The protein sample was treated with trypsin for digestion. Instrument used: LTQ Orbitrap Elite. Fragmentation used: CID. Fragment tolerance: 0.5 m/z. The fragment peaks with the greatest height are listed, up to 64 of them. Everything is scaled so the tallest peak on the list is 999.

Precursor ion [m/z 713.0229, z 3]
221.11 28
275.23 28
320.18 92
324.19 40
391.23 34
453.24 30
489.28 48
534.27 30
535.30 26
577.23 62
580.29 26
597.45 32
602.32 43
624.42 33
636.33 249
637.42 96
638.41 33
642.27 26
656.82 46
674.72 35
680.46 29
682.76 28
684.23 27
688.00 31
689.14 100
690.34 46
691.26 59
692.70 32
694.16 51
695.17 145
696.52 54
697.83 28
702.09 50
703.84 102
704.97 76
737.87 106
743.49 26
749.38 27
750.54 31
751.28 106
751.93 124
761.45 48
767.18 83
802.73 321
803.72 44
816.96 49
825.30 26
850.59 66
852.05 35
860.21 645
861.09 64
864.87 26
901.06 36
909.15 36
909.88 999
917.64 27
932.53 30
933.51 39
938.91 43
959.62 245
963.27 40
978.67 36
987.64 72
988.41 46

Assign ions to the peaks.
909.88: y15²⁺
860.21: y14²⁺
802.73: y13²⁺
636.33: y5
695.17: b12²⁺
751.28: b13²⁺
689.14: y11²⁺
637.42: y5 isotope
320.18: b3
767.18: y12²⁺
987.64: y17²⁺
761.45: b7
489.28: y4
534.27: b5
221.11: b2
749.38: y6

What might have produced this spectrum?
* YGVVDARPWDDNIFQVSR | firm

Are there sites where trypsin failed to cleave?
There are none.